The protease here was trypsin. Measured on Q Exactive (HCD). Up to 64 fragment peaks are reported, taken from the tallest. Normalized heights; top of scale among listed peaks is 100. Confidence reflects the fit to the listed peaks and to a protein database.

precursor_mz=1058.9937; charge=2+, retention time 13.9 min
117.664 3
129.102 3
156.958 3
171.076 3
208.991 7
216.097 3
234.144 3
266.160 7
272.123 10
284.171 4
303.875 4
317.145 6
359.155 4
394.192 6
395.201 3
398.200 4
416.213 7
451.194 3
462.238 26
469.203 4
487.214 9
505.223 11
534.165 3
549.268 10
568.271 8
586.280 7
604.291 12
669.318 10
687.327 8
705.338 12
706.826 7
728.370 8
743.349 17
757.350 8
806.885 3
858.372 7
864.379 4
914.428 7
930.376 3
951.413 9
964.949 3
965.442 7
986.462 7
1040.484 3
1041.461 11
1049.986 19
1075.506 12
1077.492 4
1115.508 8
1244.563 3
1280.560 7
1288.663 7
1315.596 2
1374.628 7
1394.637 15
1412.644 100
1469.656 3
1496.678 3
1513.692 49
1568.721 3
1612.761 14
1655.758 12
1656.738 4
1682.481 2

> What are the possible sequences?
STTSQVTPAEEKDGHSPMSK (secure, 99%)

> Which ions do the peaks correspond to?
[(234.144, "y2"), (462.238, "y4"), (549.268, "y5"), (743.349, "y7"), (858.372, "y8"), (986.462, "y9"), (1115.508, "y10"), (1244.563, "y11"), (1315.596, "y12"), (1412.644, "y13"), (706.826, "y13 2+"), (1513.692, "y14"), (757.350, "y14 2+"), (1612.761, "y15"), (806.885, "y15 2+"), (914.428, "y17 2+"), (964.949, "y18 2+"), (505.223, "b5"), (604.291, "b6"), (705.338, "b7"), (1374.628, "b13"), (1568.721, "b15"), (1655.758, "b16"), (129.102, "y1-H2O"), (1394.637, "y13-H2O"), (1496.678, "y14-NH3"), (171.076, "b2-H2O"), (272.123, "b3-H2O"), (359.155, "b4-H2O"), (487.214, "b5-H2O"), (586.280, "b6-H2O"), (687.327, "b7-H2O"), (1049.986, "precursor-H2O 2+"), (216.097, "internal SQ"), (317.145, "internal TSQ"), (416.213, "internal TSQV")]

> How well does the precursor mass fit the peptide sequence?
m/z (calc) = 1058.9944; error = -0.7 ppm.

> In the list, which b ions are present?
b5, b6, b7, b13, b15 and b16.

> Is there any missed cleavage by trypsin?
Uncut after K12; total 1.